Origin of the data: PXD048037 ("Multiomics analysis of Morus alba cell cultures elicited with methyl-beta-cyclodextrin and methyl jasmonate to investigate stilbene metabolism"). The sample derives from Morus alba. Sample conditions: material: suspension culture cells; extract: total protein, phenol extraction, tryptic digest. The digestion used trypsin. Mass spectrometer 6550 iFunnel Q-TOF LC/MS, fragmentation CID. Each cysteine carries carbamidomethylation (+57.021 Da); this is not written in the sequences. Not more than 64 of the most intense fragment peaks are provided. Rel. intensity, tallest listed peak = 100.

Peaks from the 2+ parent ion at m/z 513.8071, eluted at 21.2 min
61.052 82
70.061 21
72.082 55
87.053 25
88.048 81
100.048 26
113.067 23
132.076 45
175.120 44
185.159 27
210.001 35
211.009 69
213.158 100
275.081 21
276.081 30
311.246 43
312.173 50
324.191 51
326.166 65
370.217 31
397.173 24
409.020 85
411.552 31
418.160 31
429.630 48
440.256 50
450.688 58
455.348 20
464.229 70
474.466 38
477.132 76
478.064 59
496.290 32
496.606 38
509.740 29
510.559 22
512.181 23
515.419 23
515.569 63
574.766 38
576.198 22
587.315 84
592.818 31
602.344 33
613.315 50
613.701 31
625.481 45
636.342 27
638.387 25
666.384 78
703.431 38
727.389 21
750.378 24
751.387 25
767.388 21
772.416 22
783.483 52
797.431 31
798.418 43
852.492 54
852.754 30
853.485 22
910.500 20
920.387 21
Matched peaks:
72.082	V immonium
175.120	y1
213.158	b2
587.315	y5
666.384	b6
797.431	y7-NH3
852.492	b8
910.500	y8-NH3
Call: VLARPEVSR
P(correct): 90%
PTMs: none
Formula: C44H79N15O13
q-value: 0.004
Order taken from the database: V1-L2, A3-R4, P5-E6, V7-S8